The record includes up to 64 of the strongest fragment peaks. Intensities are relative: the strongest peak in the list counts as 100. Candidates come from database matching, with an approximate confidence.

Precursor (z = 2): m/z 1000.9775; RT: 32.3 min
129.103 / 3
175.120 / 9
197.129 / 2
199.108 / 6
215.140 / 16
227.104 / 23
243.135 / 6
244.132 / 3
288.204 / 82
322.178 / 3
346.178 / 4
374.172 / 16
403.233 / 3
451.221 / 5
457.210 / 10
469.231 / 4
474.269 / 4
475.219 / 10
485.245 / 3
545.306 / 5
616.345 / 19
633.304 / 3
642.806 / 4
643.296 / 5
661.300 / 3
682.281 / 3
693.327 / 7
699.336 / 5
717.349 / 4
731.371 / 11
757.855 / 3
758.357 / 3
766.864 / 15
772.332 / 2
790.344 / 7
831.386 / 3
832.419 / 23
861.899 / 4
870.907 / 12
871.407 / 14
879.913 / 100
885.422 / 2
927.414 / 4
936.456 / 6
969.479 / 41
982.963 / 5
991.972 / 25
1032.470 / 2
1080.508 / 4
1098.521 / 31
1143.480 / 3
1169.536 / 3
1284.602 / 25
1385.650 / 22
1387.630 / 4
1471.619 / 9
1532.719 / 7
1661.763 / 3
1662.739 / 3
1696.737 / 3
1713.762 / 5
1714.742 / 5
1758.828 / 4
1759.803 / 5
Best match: ELPEFTWEHTDAAADLR (confidence 0.99)
Formula: C89H129N23O30
Mass error: +6.4 ppm
Explained intensity: 88%
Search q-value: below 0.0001
Taxon: Nitratidesulfovibrio vulgaris
Observed mass: 1999.940 Da
Explained peaks:
ion	m/z
y1+	175.120
y2+	288.204
y3+	403.233
y4+	474.269
y5+	545.306
y6+	616.345
y7+	731.371
y8+	832.419
y9+	969.479
y9++	485.245
y10+	1098.521
y11+	1284.602
y11++	642.806
y12+	1385.650
y12++	693.327
y13+	1532.719
y13++	766.864
y14+	1661.763
y14++	831.386
y15+	1758.828
y15++	879.913
y16++	936.456
b2+	243.135
b4+	469.231
b6+	717.349
b8+	1032.470
b9+	1169.536
b15+	1713.762
y10-H2O+	1080.508
y13-H2O++	757.855
y13-NH3++	758.357
y15-H2O++	870.907
b3-H2O+	322.178
b4-H2O+	451.221
b6-H2O+	699.336
b7-H2O+	885.422
a2+	215.140
p-H2O++	991.972
internal PE-CO	199.108
internal PE	227.104
internal PEF	374.172
internal PEFT	475.219
internal PEFTW	661.300
internal PEFTWE	790.344
y15-H2O++ M+1	871.407

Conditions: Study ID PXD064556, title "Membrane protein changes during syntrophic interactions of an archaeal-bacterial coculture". The study's record names Nitratidesulfovibrio vulgaris str. Hildenborough and Methanococcus maripaludis S2. The sample: material: whole cells; medium: CCMA medium, anaerobic, 37 °C; time: stationary phase. Digestion protease: trypsin. For these measurements the instrument was Orbitrap Exploris 480 and fragmentation was done by HCD.